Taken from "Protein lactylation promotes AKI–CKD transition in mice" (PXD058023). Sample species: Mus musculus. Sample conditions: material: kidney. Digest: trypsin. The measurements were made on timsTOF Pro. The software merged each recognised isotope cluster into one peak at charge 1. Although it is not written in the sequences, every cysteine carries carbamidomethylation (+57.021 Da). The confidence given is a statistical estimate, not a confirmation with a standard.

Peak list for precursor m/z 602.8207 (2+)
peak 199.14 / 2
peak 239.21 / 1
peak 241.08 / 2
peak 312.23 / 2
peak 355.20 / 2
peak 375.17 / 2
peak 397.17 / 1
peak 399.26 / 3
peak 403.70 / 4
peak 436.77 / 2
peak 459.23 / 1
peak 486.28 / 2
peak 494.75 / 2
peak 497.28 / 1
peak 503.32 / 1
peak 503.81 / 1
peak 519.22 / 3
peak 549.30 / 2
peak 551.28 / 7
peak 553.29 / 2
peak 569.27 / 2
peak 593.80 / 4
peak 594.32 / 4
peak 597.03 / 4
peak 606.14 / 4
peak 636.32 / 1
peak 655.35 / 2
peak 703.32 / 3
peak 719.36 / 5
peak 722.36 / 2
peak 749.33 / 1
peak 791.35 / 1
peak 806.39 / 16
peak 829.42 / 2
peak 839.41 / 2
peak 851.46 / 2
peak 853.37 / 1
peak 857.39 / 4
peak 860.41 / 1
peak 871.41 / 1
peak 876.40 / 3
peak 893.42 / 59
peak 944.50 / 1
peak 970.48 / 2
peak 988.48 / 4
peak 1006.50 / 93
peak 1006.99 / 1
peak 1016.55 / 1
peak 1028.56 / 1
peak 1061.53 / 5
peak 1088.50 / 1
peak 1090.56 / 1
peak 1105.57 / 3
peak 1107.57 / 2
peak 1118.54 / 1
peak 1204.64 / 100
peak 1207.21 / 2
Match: VVLSSQDK[hydroxyisobutyryl]DK
Conf.: 70%
Lower-ranked matches: VVLSSQDKDK[hydroxyisobutyryl] (confidence 15%)
Same sequence; the site is what is uncertain.
Protein: BOS complex subunit NOMO1 (Nomo1, Q6GQT9); Position in protein: 423-432; Organism: Mus musculus
Assigned peaks, taking the likeliest candidate: 199.14 [b2], 312.23 [b3], 399.26 [b4], 403.70 [y6(2+)], 486.28 [b5], 494.75 [y8-H2O(2+)], 553.29 [y9(2+)], 594.32 [precursor-NH3(2+)], 719.36 [y5], 806.39 [y6], 876.40 [y7-NH3], 893.42 [y7], 988.48 [y8-H2O], 1006.50 [y8], 1105.57 [y9], 1204.64 [precursor]